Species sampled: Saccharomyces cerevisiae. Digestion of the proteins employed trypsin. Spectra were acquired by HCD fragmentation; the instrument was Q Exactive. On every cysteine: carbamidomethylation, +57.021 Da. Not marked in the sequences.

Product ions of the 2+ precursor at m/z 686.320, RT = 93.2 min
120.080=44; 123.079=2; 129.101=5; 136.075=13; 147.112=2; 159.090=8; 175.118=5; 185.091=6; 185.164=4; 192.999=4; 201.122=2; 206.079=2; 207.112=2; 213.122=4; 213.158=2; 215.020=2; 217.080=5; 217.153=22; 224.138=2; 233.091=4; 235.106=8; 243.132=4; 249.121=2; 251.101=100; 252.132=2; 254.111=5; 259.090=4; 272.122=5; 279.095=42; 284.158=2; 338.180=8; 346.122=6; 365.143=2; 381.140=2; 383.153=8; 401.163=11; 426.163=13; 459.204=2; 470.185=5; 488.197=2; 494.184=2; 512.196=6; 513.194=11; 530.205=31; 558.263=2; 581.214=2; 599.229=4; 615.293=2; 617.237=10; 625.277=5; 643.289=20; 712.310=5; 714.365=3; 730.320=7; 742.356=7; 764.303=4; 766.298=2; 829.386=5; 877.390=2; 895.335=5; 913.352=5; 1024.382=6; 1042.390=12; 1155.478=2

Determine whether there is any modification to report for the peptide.
No.

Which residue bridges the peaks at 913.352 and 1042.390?
The gap is 129.038, which matches glutamate (E), residue mass 129.043.

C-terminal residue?
Valine, V.

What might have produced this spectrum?
DYFSPSSEELVV
Chance of being right: 99%

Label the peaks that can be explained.
120.080,immonium F
136.075,immonium Y
185.091,int(SP)
185.164,int(LV-CO)
207.112,int(FS-CO)
213.158,int(LV)
217.080,int(SE)
217.153,y2
235.106,int(FS)
243.132,int(EL)
251.101,a2
254.111,int(SPS-H2O)
259.090,int(EE)
272.122,int(SPS)
279.095,b2
346.122,int(SEE)
401.163,int(PSSE)
426.163,b3
459.204,int(SEEL)
513.194,b4
530.205,int(PSSEE)
643.289,int(PSSEEL)
766.298,b7-H2O
895.335,b8-H2O
913.352,b8
1024.382,b9-H2O
1042.390,b9
1155.478,b10

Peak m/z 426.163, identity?
The m/z 426.163 peak is b3, meaning the first 3 residues (DYF), charge 1+.

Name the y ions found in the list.
y2.

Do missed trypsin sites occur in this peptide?
None were missed.